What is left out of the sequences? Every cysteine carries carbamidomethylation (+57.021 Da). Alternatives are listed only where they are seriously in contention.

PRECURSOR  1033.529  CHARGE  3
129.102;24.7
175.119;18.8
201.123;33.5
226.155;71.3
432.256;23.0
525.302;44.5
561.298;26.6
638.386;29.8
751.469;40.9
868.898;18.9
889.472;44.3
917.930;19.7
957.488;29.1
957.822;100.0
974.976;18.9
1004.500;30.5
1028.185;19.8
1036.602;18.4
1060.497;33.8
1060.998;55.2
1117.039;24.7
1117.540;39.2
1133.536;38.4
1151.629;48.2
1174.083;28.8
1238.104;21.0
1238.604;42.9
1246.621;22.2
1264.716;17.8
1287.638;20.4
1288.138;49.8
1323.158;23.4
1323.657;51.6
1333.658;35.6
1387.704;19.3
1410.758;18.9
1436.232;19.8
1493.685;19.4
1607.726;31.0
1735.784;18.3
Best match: DLPKAVELLGDIVQNCSLEDSQIEKER (prob. 99%)
Modified residues: only the fixed ones
Calculated mass: 3097.5601 Da
Explained intensity: 76%
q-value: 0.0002
Species: Homo sapiens
Residues the ladder does not order: D1-L2, P3-K4, E7-L8, S21-I23, K25-E26
Annotation:
175.119,y1
201.123,a2
226.155,internal PK
432.256,y3
525.302,b5
561.298,y4
638.386,internal PKAVEL
889.472,y7
917.930,y15++
957.488,y25+++
1004.500,y8
1036.602,b10
1060.497,y18++
1060.998,y18++ M+1
1117.039,y19++
1117.540,y19++ M+1
1133.536,y9
1151.629,b11
1238.104,y21++
1238.604,y21++ M+1
1246.621,y10
1264.716,b12
1287.638,y22++
1288.138,y22++ M+1
1323.158,y23++
1323.657,y23++ M+1
1333.658,y11
1493.685,y12
1607.726,y13
1735.784,y14

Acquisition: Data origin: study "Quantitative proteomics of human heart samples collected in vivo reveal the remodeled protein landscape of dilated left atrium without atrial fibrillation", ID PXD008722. Species of origin: Homo sapiens. Sample details: material: right atrium biopsy; clinical group: mitral valve regurgitation; fraction: 1. The proteins underwent trypsin digestion. Spectra were acquired by HCD fragmentation; the instrument was Q Exactive.